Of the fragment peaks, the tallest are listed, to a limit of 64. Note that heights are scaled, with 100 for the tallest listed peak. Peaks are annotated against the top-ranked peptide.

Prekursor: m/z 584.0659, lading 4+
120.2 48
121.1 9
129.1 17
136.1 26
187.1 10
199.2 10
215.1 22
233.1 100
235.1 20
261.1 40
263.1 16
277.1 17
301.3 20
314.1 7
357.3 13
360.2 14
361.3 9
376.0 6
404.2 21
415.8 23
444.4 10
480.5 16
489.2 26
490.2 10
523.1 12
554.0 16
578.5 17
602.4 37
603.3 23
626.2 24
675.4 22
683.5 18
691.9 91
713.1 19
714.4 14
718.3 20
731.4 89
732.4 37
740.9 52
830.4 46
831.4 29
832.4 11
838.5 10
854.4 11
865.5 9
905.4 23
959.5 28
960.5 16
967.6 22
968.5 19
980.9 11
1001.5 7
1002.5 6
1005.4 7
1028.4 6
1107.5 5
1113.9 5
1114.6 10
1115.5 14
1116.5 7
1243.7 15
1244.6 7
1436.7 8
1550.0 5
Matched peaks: y3 +RGK 360.2, y4 +E 489.2, y5 +L 602.4, y6 +E 731.4, y7 +V 830.4, y7++ 415.8, y8 +E 959.5, y8++ 480.5, y12++ 718.3, y17++ 980.9, y18+++ +L 691.9, y19+++ +F 740.9, b2 +LF 261.1, y1-H2O 129.1, y2-NH3 187.1, y6-NH3 714.4, a2 233.1, F immonium 120.2, y4 isotope 490.2, y6 isotope 732.4, y7 isotope 831.4, y8 isotope 960.5
First choice: LFLEGPKIAEEFEVELERGK - 0.99
Modified residues: none
Formula: C107H169N25O33
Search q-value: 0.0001
Stretches of unproven order: E4-I8, A9-F12, R18-K20

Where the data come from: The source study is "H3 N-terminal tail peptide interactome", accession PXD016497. Species sampled: Xenopus laevis. Recorded for this sample: material: egg extract; extract: biotinylated H3.3 N-terminal tail peptide pull-down, streptavidin beads. The peptides come from proteins digested with trypsin. Fragmentation was carried out by HCD, with Orbitrap Fusion as the instrument. Low-resolution MS/MS; allow 0.5 m/z on fragment masses.